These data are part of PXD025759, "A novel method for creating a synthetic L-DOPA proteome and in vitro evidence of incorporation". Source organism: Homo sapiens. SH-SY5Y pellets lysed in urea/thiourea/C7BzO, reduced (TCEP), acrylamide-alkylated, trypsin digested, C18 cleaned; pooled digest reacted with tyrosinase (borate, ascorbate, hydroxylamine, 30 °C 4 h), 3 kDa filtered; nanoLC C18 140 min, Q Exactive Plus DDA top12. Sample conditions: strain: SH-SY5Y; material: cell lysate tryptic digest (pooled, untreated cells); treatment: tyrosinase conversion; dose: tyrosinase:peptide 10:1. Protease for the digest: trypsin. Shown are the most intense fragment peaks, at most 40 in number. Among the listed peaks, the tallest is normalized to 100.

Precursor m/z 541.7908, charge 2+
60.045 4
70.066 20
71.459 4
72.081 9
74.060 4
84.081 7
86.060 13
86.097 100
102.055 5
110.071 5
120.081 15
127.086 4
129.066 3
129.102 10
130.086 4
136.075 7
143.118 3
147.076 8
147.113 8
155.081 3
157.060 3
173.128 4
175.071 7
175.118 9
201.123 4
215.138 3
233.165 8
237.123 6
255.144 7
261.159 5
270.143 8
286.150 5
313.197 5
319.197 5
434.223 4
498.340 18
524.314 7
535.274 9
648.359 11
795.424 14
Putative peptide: SSIFLTDTAK (99%)
Mods: none | Chemical formula: C48H79N11O17 | Calculated monoisotopic mass: 1081.5655 Da | Error: +1.4 ppm | Backbone bonds with an ion: 7 of 9 | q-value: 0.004 | Protein: Tryptophan--tRNA ligase, cytoplasmic (WARS1, P23381) | Residues: 357-366 | Taxon: Homo sapiens | Cleavage: one end was not made by the enzyme | Order taken from the database: T8-A9
Peaks accounted for:
60.045 4 a1
70.066 20 ?
71.459 4 ?
72.081 9 ?
74.060 4 imm. T
84.081 7 imm. K-NH3
86.060 13 ?
86.097 100 imm. L/I
102.055 5 ?
110.071 5 ?
120.081 15 imm. F
127.086 4 ?
129.066 3 ?
129.102 10 y1-H2O
130.086 4 y1-NH3
136.075 7 ?
143.118 3 ?
147.076 8 a2
147.113 8 y1
155.081 3 ?
157.060 3 b2-H2O
173.128 4 ?
175.071 7 b2
175.118 9 ?
201.123 4 y2-NH3
215.138 3 internal-LT
233.165 8 internal-IF-CO
237.123 6 ?
255.144 7 ?
261.159 5 internal-IF
270.143 8 b3-H2O
286.150 5 ?
313.197 5 ?
319.197 5 y3
434.223 4 y4
498.340 18 ?
524.314 7 ?
535.274 9 y5
648.359 11 y6
795.424 14 y7